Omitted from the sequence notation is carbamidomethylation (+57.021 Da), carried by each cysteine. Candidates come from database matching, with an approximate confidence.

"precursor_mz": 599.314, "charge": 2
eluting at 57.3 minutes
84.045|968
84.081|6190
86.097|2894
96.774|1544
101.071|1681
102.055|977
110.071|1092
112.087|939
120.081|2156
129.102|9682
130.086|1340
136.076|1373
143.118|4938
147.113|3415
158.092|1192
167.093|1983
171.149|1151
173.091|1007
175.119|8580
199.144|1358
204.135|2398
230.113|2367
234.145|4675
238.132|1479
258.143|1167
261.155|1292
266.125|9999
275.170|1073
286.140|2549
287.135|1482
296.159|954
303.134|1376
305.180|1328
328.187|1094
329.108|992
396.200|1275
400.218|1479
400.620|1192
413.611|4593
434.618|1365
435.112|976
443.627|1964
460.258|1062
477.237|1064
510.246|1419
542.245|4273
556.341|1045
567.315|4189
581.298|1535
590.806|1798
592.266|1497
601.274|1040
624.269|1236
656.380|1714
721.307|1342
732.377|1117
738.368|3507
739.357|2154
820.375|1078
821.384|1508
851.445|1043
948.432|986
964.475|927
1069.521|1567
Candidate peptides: no reliable match
Measured neutral mass: 1196.613 Da

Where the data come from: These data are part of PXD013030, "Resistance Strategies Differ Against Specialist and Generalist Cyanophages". Conditions of this sample: organism: Synechococcus; treatment: cyanophage infection. Protein digestion was performed with trypsin. The measurements used Q Exactive as the mass spectrometer and HCD for fragmentation.